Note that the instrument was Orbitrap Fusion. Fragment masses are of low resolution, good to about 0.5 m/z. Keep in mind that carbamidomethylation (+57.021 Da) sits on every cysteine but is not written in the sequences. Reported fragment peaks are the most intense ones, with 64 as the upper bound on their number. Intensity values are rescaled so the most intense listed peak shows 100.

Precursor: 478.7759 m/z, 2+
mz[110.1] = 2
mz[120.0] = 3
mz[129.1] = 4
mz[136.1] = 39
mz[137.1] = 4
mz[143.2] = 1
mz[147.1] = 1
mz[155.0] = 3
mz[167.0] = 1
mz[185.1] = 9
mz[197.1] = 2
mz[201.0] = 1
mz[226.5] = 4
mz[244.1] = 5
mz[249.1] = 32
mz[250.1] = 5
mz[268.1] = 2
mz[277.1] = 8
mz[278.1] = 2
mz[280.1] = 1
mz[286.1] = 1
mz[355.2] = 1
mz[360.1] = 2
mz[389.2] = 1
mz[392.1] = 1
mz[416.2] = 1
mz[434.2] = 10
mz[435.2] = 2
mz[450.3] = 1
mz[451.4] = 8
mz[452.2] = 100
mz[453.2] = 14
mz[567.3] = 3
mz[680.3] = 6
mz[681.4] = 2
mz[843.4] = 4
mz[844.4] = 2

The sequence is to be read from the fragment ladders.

The precursor has m/z 478.7759 and charge 2+, which gives a neutral mass of 955.537 Da.

From a start of water plus a proton (19.018), the y ions read from the C-terminal end:
y? 185.1: +166.1 = an unassigned stretch
y? 355.2: +170.1 = a gap that may be A + V, or G + L/I (this step gives no order)
y? 452.2: +97.0 = P
y? 567.3: +115.1 = D
y? 680.3: +113.0 = L/I
y? 843.4: +163.1 = Y
From the last y ion to the whole peptide (MH+): 113.1 = L/I

So far the sequence reads LYLDP<170.1><166.1>, with masses in place of the unread parts. L is written for L/I.

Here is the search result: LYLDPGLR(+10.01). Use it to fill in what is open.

170.1: GL, 170.106 by calculation
166.1: R(+10.01), 166.109 by calculation
The peptide's calculated mass is 955.537 Da.

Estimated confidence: secure, 99%
Identified fragments:
136.1: imm. Y
185.1: y1
249.1: a2
277.1: b2
355.2: y3
434.2: y4-H2O
452.2: y4
453.2: y4 isotope
567.3: y5
680.3: y6
681.4: y6 isotope
843.4: y7
844.4: y7 isotope